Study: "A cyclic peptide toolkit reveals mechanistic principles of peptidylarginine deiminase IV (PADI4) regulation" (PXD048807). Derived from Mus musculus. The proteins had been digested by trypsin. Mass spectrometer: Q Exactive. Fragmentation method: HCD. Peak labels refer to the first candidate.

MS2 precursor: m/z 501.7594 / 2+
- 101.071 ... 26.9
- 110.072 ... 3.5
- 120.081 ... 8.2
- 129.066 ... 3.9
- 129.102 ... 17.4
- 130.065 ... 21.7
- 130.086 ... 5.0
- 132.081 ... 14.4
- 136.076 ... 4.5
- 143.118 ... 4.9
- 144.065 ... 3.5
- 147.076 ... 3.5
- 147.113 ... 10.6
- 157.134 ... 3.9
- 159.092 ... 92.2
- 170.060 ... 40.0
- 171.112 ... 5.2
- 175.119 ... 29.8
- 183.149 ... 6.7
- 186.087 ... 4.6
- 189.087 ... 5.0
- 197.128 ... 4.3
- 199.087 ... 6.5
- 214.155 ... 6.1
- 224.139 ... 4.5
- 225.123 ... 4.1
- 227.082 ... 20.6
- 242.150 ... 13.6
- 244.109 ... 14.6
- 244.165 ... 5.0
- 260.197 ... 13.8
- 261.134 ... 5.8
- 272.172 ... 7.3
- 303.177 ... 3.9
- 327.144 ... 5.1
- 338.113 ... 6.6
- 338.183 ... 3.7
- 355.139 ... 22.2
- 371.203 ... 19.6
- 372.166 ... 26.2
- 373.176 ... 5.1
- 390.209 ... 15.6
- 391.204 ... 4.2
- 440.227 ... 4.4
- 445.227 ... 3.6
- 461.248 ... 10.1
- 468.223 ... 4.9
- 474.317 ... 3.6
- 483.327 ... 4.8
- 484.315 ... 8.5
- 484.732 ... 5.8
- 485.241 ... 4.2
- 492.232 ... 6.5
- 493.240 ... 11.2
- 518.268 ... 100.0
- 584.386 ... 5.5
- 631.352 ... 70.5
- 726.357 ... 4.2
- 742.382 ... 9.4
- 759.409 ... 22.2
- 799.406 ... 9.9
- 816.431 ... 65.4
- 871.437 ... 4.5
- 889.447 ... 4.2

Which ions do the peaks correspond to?
101.071: Imm-Q | 129.066: internal GA | 143.118: internal LG-CO | 159.092: Imm-W | 171.112: internal LG | 175.119: y1 | 186.087: internal GQ | 214.155: internal QL-CO | 242.150: internal QL | 244.109: b2 | 303.177: y2 | 355.139: b3-NH3 | 371.203: y7-H2O++ | 372.166: b3 | 390.209: y3 | 461.248: y4 | 468.223: b4-NH3 | 518.268: y5 | 631.352: y6 | 742.382: y7-NH3 | 759.409: y7 | 799.406: y8-NH3 | 816.431: y8

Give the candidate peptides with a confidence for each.
WGQLGASQR (0.99)

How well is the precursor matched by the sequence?
theoretical_mz=501.7594; error=0.0 ppm.

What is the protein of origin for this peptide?
Sentrin-specific protease 3 (Senp3, Q9EP97), residues 96 to 104.